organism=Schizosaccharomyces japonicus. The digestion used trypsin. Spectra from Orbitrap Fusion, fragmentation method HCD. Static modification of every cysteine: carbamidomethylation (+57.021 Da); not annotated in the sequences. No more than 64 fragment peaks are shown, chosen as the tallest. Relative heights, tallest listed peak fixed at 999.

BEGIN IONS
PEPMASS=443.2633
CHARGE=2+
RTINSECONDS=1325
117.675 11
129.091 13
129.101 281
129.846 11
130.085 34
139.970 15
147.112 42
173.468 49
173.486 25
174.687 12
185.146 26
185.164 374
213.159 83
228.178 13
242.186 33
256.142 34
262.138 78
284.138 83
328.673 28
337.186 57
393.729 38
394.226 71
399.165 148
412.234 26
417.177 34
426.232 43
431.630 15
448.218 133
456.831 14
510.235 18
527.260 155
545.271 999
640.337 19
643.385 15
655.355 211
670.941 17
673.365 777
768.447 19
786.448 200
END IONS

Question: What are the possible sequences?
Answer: VIKPWDK - 99%

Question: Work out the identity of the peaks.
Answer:
m/z 129.101: y1-H2O
m/z 130.085: y1-NH3
m/z 147.112: y1
m/z 185.164: a2
m/z 213.159: b2
m/z 242.186: int. IK
m/z 256.142: int. PW-CO
m/z 262.138: y2
m/z 284.138: int. PW
m/z 328.673: y5-NH3 2+
m/z 337.186: y5 2+
m/z 393.729: y6 2+
m/z 399.165: int. PWD
m/z 412.234: int. KPW
m/z 448.218: y3
m/z 527.260: y4-H2O
m/z 545.271: y4
m/z 655.355: y5-H2O
m/z 673.365: y5
m/z 786.448: y6